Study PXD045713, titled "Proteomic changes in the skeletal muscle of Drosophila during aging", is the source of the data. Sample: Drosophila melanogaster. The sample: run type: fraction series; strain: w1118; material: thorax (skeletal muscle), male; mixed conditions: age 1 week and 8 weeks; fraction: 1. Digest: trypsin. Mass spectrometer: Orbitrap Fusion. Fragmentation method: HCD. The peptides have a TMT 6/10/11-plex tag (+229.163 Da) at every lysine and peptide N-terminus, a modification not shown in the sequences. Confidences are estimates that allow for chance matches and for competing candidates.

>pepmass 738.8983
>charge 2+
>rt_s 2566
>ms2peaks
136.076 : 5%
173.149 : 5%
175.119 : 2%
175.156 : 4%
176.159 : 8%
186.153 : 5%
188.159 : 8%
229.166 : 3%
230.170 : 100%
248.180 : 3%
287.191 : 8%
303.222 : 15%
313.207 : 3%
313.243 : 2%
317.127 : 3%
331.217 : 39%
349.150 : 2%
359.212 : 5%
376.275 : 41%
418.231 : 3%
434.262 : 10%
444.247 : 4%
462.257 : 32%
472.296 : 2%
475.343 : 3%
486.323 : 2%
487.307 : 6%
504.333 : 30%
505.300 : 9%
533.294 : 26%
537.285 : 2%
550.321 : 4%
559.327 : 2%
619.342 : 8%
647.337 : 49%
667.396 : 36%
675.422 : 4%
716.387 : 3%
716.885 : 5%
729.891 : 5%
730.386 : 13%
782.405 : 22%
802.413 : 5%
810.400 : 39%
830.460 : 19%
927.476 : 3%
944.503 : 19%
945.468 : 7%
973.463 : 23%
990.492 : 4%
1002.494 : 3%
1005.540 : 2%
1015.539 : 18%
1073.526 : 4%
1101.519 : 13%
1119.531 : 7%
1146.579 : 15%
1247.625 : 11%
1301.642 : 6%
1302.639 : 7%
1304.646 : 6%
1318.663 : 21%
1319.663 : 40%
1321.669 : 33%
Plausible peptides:
1) TMANYYQK (0.99)
Modifications: only the fixed ones
Calculated mass: 1475.7848 Da
Error: -1.9 ppm
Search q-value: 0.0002
Source protein: Eukaryotic translation initiation factor 3 subunit A (eIF3a, Q9VN25)
Position in protein: 275-282
Measured neutral mass: 1475.782 Da
Order not shown by the fragments: none
Interpreted peaks:
136.076	Imm-Y
230.170	cleaved tag
303.222	a1
317.127	int MAN
331.217	b1
349.150	int ANY
376.275	y1
434.262	a2
444.247	b2-H2O
462.257	b2
486.323	y2-H2O
487.307	y2-NH3
504.333	y2
505.300	a3
533.294	b3
619.342	a4
647.337	b4
667.396	y3
729.891	precursor-H2O^2+
730.386	precursor-NH3^2+
782.405	a5
810.400	b5
830.460	y4
927.476	y5-NH3
944.503	y5
945.468	a6
973.463	b6
1015.539	y6
1073.526	a7
1101.519	b7
1146.579	y7
Probable co-eluting peptide: ELSAGDAEVK, 2+, precursor 738.92. Ions: b2 472.296, y2 475.343, b3 559.327, y4 675.422, b6 802.413, b8 1002.494, y8 1005.540